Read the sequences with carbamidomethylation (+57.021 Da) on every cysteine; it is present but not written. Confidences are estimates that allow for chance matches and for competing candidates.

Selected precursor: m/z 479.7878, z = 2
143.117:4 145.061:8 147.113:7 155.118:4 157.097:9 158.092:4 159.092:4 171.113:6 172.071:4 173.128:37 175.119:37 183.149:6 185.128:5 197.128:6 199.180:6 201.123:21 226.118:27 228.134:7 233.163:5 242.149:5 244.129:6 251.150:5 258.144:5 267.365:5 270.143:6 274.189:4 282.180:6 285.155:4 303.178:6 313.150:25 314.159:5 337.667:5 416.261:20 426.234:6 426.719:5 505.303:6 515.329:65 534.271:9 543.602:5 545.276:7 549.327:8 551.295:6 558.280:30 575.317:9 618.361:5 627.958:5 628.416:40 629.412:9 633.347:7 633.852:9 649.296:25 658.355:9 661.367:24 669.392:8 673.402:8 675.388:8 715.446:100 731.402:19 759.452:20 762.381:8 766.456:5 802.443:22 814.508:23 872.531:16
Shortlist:
1. (carb)-TVSLVLQR 0.99
Calculated mass: 957.5607 Da
Error: +0.3 ppm
Bond coverage: 7 of 7
Neutral mass: 957.561 Da
Residues the ladder does not order: none
Fragment matches:
145.061,b1
158.092,y1-NH3
173.128,internal-SL-CO
175.119,y1
201.123,internal-SL
226.118,b2-H2O
242.149,internal-LQ
244.129,b2
303.178,y2
313.150,b3-H2O
416.261,y3
426.234,b4-H2O
515.329,y4
628.416,y5
715.446,y6
814.508,y7

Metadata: Species: Homo sapiens. The sample: strain: NB4; material: cells; medium: RPMI-1640; method: label-free nanoLC-MS/MS, Q Exactive, Top10 HCD. enzyme=trypsin. MS2 fragmentation method: HCD.